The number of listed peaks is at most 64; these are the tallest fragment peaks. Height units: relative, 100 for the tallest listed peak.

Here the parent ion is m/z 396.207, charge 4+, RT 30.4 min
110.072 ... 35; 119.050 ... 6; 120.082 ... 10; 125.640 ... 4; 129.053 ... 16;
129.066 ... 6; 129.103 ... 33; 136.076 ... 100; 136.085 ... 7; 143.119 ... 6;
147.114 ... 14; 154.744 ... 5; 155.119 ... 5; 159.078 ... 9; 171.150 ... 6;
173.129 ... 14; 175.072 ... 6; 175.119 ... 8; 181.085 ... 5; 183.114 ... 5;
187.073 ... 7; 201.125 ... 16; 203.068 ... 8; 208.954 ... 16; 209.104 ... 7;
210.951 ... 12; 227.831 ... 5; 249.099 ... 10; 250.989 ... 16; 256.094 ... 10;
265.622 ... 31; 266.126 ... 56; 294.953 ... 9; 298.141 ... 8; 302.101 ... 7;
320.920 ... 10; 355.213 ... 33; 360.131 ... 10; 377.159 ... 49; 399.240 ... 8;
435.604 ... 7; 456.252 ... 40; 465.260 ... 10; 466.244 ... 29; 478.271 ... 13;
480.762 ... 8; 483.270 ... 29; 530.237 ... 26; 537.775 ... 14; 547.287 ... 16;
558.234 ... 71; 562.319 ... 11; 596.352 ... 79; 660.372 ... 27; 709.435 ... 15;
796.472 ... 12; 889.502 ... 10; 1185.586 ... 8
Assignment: HQEYLN[+0.9840]SILQHAK
Conf.: 99%
Not ruled out: none in contention
Formula: C70H108N20O22
Calculated mass: 1580.7947 Da
Matched intensity: 64%
Bond coverage: 9 of 12
Residues the ladder does not order: H1-Q2, E3-Y4, H11-A12
Identified fragments:
110.072 → imm(H)
129.103 → y(1)-H2O
136.076 → imm(Y)
147.114 → y(1)
175.072 → int(N[+0.9840]S-CO)
201.125 → y(2)-NH3
203.068 → int(N[+0.9840]S)
209.104 → int(HA)
249.099 → b(2)-NH3
266.126 → b(2)
355.213 → y(3)
377.159 → b(3)-H2O
456.252 → y(8)++
465.260 → y(4)-H2O
466.244 → y(4)-NH3
483.270 → y(4)
530.237 → a(4)
558.234 → b(4)
596.352 → y(5)
709.435 → y(6)
796.472 → y(7)

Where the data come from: Source species: Homo sapiens. Protease for the digest: trypsin. Ions fragmented via HCD.